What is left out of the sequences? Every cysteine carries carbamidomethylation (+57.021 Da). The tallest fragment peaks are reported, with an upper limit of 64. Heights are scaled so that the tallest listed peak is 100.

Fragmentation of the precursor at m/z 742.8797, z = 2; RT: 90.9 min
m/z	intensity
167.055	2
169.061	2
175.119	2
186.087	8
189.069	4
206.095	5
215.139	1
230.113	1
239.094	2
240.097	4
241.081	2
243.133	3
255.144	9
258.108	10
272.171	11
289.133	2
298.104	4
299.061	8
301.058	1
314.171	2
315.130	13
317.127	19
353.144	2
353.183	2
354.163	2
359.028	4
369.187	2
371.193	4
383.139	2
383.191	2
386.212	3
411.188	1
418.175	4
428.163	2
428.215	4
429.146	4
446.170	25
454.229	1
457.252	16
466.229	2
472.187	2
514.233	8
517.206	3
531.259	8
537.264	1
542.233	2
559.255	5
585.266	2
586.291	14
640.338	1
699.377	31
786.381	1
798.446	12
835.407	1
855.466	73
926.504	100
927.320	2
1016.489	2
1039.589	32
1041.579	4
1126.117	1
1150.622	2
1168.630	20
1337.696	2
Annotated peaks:
* 175.119 = y(1)
* 272.171 = y(2)
* 386.212 = y(3)
* 457.252 = y(4)
* 586.291 = y(5)
* 699.377 = y(6)
* 798.446 = y(7)
* 855.466 = y(8)
* 926.504 = y(9)
* 1039.589 = y(10)
* 1168.630 = y(11)
* 189.069 = b(2)
* 317.127 = b(3)
* 446.170 = b(4)
* 559.255 = b(5)
* 786.381 = b(8)
* 255.144 = y(2)-NH3
* 369.187 = y(3)-NH3
* 1150.622 = y(11)-H2O
* 640.338 = y(12)-NH3++
* 428.163 = b(4)-H2O
* 429.146 = b(4)-NH3
* 542.233 = b(5)-NH3
* 289.133 = a(3)
* 418.175 = a(4)
* 531.259 = a(5)
* 186.087 = internal GQ
* 215.139 = internal EI-CO
* 230.113 = internal QE-CO
* 240.097 = internal QE-H2O
* 243.133 = internal EI
* 258.108 = internal QE
* 314.171 = internal EIA
* 315.130 = internal GQE
* 353.183 = internal QEI-H2O
* 371.193 = internal QEI
* 428.215 = internal GQEI
Peptide: MGQEIAGVIEANPR, 0.99
Mods: none | Elemental formula: C62H105N19O21S | Cleavages seen: 12 of 13 | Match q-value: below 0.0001 | Protein: 4-hydroxy-tetrahydrodipicolinate reductase (dapB, Q6MRM8) | Residues: 15-28 | Organism: Bdellovibrio bacteriovorus | Order taken from the database: M1-G2

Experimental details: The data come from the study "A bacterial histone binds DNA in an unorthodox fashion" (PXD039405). For digestion, trypsin was used. Precursor fragmentation: HCD.